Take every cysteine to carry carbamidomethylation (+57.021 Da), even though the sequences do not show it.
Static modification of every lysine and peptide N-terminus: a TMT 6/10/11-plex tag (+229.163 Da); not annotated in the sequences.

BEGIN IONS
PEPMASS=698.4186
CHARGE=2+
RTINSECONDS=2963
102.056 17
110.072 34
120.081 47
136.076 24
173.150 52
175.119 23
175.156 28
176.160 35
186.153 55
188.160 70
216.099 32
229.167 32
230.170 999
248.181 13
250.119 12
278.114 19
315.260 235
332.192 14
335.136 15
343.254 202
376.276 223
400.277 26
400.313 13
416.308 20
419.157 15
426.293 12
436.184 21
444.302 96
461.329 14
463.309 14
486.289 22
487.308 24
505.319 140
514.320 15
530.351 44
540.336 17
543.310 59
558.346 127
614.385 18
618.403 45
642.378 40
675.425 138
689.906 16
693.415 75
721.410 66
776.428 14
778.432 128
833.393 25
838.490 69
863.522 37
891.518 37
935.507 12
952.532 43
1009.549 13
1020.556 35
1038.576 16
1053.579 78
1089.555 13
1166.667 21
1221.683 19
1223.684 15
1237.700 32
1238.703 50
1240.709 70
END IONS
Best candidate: ITNYGIEK (confidence 0.99)
Chemical formula: C58[13C]8H108N12[15N]2O18; Calculated monoisotopic mass: 1394.8175 Da; Explained intensity: 77%; Backbone bonds with an ion: 7 of 7; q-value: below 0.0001; Source protein: Keratocan (Kera, O35367); Position in protein: 108-115; Organism: Mus musculus; Neutral mass: 1394.823 Da; Residues whose order the peaks leave open: none
Annotation: 102.056 -> immonium E, 136.076 -> immonium Y, 216.099 -> int TN, 230.170 -> whole tag, 250.119 -> int NY-CO, 278.114 -> int NY, 315.260 -> a1+, 335.136 -> int NYG, 343.254 -> b1+, 376.276 -> y1+, 416.308 -> a2+, 426.293 -> b2-H2O+, 436.184 -> int TNYG, 444.302 -> b2+, 487.308 -> y2-H2O+, 505.319 -> y2+, 530.351 -> a3+, 540.336 -> b3-H2O+, 558.346 -> b3+, 618.403 -> y3+, 675.425 -> y4+, 689.906 -> prec-NH3++, 693.415 -> a4+, 721.410 -> b4+, 778.432 -> b5+, 838.490 -> y5+, 863.522 -> a6+, 891.518 -> b6+, 935.507 -> y6-NH3+, 952.532 -> y6+, 1020.556 -> b7+, 1053.579 -> y7+
Likely also present: NAAGVFSEPSESTGAITAR (3+, m/z 698.70): 175.119 -> y1+, 486.289 -> b3+, 543.310 -> b4+, 642.378 -> b5+, 776.428 -> y8+, 1089.555 -> y11+

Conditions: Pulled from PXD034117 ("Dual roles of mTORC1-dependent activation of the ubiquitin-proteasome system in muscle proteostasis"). Sample origin: Mus musculus. Protease for the digest: trypsin. The mass spectrometer was Q Exactive HF.